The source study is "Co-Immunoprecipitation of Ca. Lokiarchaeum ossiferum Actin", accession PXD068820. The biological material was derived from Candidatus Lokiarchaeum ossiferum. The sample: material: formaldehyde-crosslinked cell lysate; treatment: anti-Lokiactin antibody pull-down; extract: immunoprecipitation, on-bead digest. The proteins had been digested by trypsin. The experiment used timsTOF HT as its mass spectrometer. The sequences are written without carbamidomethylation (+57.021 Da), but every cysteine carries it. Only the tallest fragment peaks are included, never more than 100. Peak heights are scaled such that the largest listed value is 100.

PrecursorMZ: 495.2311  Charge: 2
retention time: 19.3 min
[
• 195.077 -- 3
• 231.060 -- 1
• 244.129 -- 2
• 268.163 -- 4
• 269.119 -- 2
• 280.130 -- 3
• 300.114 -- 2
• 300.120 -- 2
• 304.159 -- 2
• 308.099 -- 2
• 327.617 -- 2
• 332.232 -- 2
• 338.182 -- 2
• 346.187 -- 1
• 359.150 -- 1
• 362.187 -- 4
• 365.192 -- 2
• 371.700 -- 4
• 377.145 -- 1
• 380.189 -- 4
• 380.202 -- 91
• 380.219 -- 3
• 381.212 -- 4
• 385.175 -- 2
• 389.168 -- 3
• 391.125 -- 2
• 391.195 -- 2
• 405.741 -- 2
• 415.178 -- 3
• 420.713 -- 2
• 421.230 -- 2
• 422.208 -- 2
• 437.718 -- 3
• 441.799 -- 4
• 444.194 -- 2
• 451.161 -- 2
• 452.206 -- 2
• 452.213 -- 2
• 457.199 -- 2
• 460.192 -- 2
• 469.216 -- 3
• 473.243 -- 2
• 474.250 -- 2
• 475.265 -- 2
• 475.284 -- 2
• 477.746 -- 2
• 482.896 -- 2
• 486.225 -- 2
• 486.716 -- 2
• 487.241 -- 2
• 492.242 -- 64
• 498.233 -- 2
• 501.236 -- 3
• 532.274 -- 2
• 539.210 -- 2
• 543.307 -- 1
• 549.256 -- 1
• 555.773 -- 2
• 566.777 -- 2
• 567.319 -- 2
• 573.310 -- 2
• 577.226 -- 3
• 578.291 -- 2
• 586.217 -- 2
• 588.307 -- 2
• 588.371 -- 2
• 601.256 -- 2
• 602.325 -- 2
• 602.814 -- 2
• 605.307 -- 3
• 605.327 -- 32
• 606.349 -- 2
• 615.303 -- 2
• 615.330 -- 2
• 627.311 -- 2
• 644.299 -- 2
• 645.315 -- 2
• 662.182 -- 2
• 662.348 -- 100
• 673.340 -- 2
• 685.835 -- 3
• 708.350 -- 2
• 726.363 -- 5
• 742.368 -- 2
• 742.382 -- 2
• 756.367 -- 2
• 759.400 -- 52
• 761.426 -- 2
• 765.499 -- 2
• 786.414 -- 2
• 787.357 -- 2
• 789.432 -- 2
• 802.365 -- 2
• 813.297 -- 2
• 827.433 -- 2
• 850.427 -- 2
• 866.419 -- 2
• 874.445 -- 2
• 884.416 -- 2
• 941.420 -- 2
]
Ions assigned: 304.159 = y2 | 492.242 = y4 | 605.327 = y5 | 662.348 = y6 | 759.400 = y7 | 380.202 = y7 2+ | 437.718 = y8 2+ | 231.060 = b2 | 645.315 = y6-NH3 | 742.368 = y7-NH3 | 300.120 = a3 | 486.225 = precursor-H2O 2+ | 486.716 = precursor-NH3 2+ | 268.163 = int(PGL)
ID: DDPGLSTER - very strong, 99%
PTMs: none | Matched intensity: 67% | From protein: Crotonobetainyl-CoA reductase (NEF87_001191, A0ABY6HN16) | Neutral mass: 988.448 Da